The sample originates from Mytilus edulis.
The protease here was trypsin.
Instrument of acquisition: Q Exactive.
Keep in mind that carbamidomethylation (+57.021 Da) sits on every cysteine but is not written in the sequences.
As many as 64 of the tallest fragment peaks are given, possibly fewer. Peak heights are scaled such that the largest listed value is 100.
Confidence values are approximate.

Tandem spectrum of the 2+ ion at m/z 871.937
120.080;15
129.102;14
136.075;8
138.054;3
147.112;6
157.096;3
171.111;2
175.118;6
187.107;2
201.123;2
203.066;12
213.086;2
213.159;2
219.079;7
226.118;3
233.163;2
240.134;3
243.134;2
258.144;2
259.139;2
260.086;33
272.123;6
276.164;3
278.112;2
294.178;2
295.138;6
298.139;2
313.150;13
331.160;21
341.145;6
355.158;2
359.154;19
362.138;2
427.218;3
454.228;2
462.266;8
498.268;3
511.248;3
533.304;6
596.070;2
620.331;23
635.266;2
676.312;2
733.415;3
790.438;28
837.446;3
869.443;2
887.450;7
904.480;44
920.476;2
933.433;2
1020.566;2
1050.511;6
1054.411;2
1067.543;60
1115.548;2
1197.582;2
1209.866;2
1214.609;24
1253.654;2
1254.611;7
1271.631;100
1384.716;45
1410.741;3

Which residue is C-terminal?
It is arginine (R).

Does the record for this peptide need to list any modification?
No, there is none to report.

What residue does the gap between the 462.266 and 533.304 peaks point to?
Peak-to-peak difference 71.038; matches alanine (A), residue mass 71.037.

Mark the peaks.
120.080 -> Imm-F; 129.102 -> int(GV-CO); 136.075 -> Imm-Y; 157.096 -> int(GV); 171.111 -> int(LG); 175.118 -> y_1; 187.107 -> int(SV); 201.123 -> int(LS); 203.066 -> b_2; 213.159 -> int(VL); 240.134 -> int(GLS-H2O); 258.144 -> int(GLS); 259.139 -> y_2-NH3; 260.086 -> b_3; 272.123 -> int(DGV); 276.164 -> y_2; 278.112 -> int(YN); 331.160 -> a_4; 341.145 -> b_4-H2O; 359.154 -> b_4; 454.228 -> b_5-H2O; 462.266 -> y_4; 511.248 -> b_6-H2O; 533.304 -> y_5; 620.331 -> y_6; 733.415 -> y_7; 790.438 -> y_8; 887.450 -> y_9-NH3; 904.480 -> y_9; 1050.511 -> y_10-NH3; 1067.543 -> y_10; 1197.582 -> y_11-NH3; 1214.609 -> y_11; 1254.611 -> y_12-NH3; 1271.631 -> y_12; 1384.716 -> y_13

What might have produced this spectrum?
SDGVLGFYNGLSASVTR (confidence 99%)

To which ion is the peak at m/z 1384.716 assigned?
m/z 1384.716 is assigned as y_13, that is, the last 13 residues (LGFYNGLSASVTR), charge 1+.

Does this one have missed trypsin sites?
The peptide contains none.

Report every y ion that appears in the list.
y1, y2, y4, y5, y6, y7, y8, y9, y10, y11, y12 and y13.

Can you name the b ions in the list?
b2, b3 and b4.